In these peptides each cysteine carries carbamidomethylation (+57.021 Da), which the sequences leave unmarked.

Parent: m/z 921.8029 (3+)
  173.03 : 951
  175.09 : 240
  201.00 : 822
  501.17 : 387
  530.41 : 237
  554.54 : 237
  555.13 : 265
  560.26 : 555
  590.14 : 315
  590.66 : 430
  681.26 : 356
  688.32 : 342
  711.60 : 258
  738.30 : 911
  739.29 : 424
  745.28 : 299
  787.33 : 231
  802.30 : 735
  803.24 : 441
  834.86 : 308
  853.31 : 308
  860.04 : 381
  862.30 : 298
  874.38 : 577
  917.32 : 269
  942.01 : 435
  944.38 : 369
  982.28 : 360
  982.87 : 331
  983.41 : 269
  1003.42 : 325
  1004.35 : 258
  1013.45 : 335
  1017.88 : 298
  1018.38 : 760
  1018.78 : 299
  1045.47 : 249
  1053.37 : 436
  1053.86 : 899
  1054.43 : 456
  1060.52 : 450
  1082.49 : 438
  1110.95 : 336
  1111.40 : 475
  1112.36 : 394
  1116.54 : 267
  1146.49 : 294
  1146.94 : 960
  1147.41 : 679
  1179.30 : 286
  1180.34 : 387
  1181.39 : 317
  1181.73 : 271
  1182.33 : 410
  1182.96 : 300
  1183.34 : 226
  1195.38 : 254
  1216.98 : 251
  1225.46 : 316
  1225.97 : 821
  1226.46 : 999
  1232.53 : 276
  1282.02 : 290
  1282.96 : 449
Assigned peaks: [(175.09, "y(1)"), (560.26, "y(5)"), (688.32, "y(6)"), (787.33, "y(7)"), (874.38, "y(8)"), (1003.42, "y(9)"), (1116.54, "y(10)"), (802.30, "y(15)(2+)"), (982.28, "y(18)(2+)"), (1018.38, "y(19)(2+)"), (1053.86, "y(20)(2+)"), (1111.40, "y(21)(2+)"), (1146.94, "y(22)(2+)"), (1182.33, "y(23)(2+)"), (1225.97, "y(24)(2+)"), (1282.02, "y(25)(2+)"), (201.00, "b(2)"), (1013.45, "b(11)"), (173.03, "a(2)"), (745.28, "y(14)-NH3(2+) or y(14)-H2O(2+)"), (1216.98, "y(24)-NH3(2+) or y(24)-H2O(2+)"), (1004.35, "y(9) iso1")]
First choice: TVISAADAAGRFPSTSDLESVQGSIQR
Confidence: confident, 99%
Formula: C116H191N35O43 | Theoretical neutral mass: 2762.3835 Da | Matched intensity: 42% | Backbone bonds with an ion: 17 of 26 | Protein's organism: Trichodesmium erythraeum | Specificity: one end was not made by the enzyme | Residues whose order the peaks leave open: T1-V2, G10-R11, P13-D17, G23-Q26

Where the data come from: Sample species: Trichodesmium erythraeum IMS101. Experimental condition: strain: IMS101. The protease here was trypsin. Source instrument: Orbitrap Fusion. The fragment scans are low resolution (about ±0.5 m/z).